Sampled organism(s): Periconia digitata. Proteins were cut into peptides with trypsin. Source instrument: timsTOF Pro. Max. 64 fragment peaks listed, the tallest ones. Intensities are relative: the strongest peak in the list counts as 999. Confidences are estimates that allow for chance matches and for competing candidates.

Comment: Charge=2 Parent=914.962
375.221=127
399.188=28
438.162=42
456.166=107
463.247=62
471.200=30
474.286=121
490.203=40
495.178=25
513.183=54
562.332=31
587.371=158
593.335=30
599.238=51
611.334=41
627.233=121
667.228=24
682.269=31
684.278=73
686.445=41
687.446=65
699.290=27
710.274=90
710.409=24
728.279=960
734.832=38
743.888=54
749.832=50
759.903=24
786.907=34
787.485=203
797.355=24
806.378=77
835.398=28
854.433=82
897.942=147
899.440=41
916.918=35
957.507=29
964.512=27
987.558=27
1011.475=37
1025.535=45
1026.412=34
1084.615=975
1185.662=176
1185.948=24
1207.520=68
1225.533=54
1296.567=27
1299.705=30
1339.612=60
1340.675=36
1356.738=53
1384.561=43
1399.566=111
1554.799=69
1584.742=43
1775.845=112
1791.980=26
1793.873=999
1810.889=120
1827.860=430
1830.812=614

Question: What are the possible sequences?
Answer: QQSEGNTPAETVIVDLK 0.99

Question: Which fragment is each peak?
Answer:
ion	m/z
y3	375.221
y4	474.286
y5	587.371
y6	686.445
y7	787.485
y9	987.558
y10	1084.615
y11	1185.662
y11++	593.335
y12	1299.705
y15++	786.907
y15-H2O	1554.799
b4-NH3	456.166
b6-NH3	627.233
b7-NH3	728.279
b12-NH3	1225.533
int(PAETVI)	611.334

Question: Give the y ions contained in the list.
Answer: y3, y4, y5, y6, y7, y9, y10, y11, y12 and y15.

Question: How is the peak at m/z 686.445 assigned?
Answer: m/z 686.445 corresponds to y6, i.e. the last 6 residues (VIVDLK), charge 1+.

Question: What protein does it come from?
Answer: Clathrin heavy chain (PDIGIT_LOCUS14676, A0A9W4XRF2), residues 43 to 59.